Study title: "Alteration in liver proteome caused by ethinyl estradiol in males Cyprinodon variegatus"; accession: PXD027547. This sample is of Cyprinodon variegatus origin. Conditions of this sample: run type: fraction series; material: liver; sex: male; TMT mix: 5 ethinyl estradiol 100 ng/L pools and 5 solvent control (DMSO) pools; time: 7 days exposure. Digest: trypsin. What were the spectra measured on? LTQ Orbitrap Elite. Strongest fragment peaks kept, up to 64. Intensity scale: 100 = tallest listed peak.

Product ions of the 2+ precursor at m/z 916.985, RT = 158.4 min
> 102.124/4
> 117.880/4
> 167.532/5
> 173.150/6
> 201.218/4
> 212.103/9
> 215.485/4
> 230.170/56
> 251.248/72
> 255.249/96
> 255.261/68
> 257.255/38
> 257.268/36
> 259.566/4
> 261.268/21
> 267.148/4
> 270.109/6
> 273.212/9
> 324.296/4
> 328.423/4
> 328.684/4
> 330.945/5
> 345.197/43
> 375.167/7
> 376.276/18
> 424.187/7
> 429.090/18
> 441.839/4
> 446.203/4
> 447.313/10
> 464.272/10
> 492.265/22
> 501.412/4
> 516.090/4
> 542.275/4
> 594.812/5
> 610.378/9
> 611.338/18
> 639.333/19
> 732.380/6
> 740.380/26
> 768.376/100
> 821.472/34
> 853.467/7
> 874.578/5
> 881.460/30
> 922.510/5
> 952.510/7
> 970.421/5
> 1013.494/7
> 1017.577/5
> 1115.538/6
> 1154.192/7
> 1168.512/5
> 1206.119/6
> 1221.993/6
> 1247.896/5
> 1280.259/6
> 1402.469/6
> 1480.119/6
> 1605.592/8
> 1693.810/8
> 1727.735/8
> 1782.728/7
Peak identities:
  230.17 whole tag
  345.20 b_1
  375.17 internal PNY
  376.28 y_1
  424.19 internal FFE
  446.20 internal PNYA
  447.31 y_2
  464.27 a_2
  492.27 b_2
  610.38 y_3
  611.34 a_3
  639.33 b_3
  740.38 a_4
  768.38 b_4
  821.47 y_5
  853.47 a_5
  881.46 b_5
  952.51 y_6
Assignment: [TMT6plex]-DFFEIMPNYAK[TMT6plex]
Confidence: confident
PTMs: a TMT 6/10/11-plex tag on the N-terminus and a TMT 6/10/11-plex tag on K11 | Chemical formula: C81[13C]8H131N15[15N]2O22S | Explained intensity: 43% | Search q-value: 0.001 | Residues the ladder does not order: P7-N8